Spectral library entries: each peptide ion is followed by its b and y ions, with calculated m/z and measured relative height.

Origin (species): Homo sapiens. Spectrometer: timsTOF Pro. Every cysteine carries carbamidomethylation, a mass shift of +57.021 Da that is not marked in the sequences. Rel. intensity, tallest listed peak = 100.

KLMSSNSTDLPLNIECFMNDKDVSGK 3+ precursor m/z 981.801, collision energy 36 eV
-----
291.166:39 y3+;
373.227:86 b3+;
390.235:46 y4+;
587.792:58 b11++;
633.357:39 y6+;
650.787:85 y11++;
661.334:58 b6+;
715.308:95 y12++;
748.366:86 b7+;
771.850:61 y13++;
862.427:51 y8+;
902.434:100 b16++;
933.940:39 y16++;
990.482:17 y17++;
993.467:37 y9+;
1077.525:17 b10+;
1098.519:19 y19++;
1140.535:19 y10+;
1142.035:19 y20++;
1156.024:39 b20++;
1220.071:41 b21++;
1277.585:53 b22++
-----

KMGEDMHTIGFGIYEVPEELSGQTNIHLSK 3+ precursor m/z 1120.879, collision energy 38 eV
-----
484.288:58 y4+;
597.372:60 y5+;
652.792:55 b12++;
709.334:39 b13++;
776.902:100 y14++;
790.865:62 b14++;
890.957:11 y16++;
904.921:64 b16++;
930.381:26 b8+;
997.543:42 y9+;
1017.969:40 b18++;
1057.542:26 y19++;
1082.490:24 b19++;
1084.575:13 y10+;
1159.587:35 y21++;
1211.059:27 b22++;
1326.701:11 y12+;
1400.702:24 y25++
-----

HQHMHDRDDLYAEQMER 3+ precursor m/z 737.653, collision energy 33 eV
-----
266.125:55 b2+;
403.184:32 b3+;
435.202:56 y3+;
529.223:32 b8++;
534.224:8 b4+;
563.261:31 y4+;
586.736:34 b9++;
635.274:57 y10++;
643.278:37 b10++;
671.283:25 b5+;
692.303:44 y5+;
713.325:30 y11++;
763.340:50 y6+;
770.838:25 y12++;
786.310:16 b6+;
839.368:52 y13++;
904.888:7 y14++;
926.404:34 y7+;
954.399:41 b15++;
973.418:100 y15++;
1037.447:38 y16++;
1039.488:21 y8+
-----

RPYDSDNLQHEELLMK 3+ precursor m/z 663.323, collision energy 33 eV
-----
278.153:52 y2+;
391.237:42 y3+;
424.680:63 b7++;
450.236:81 y7++;
481.222:100 b8++;
504.321:85 y4+;
532.251:57 b4+;
545.252:59 b9++;
570.808:57 y9++;
613.781:37 b10++;
619.283:69 b5+;
627.829:65 y10++;
633.364:47 y5+;
678.302:49 b11++;
734.310:78 b6+;
742.824:85 b12++;
762.407:78 y6+;
799.366:62 b13++;
848.353:49 b7+;
855.908:47 b14++;
899.466:68 y7+;
916.430:58 y15++;
921.428:94 b15++;
961.437:14 b8+;
1027.524:26 y8+
-----

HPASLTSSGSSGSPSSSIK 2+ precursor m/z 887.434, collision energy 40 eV
-----
235.119:68 b2+;
260.197:100 y2+;
347.229:35 y3+;
393.188:48 b4+;
434.261:35 y4+;
506.272:73 b5+;
521.293:48 y5+;
607.320:52 b6+;
618.346:13 y6+;
694.352:28 b7+;
762.399:57 y8+;
781.384:13 b8+;
849.431:16 y9+;
936.463:36 y10+;
993.485:29 y11+;
1012.469:39 b11+;
1080.517:13 y12+;
1156.523:16 b13+;
1167.549:31 y13+;
1268.596:49 y14+;
1539.750:15 y17+
-----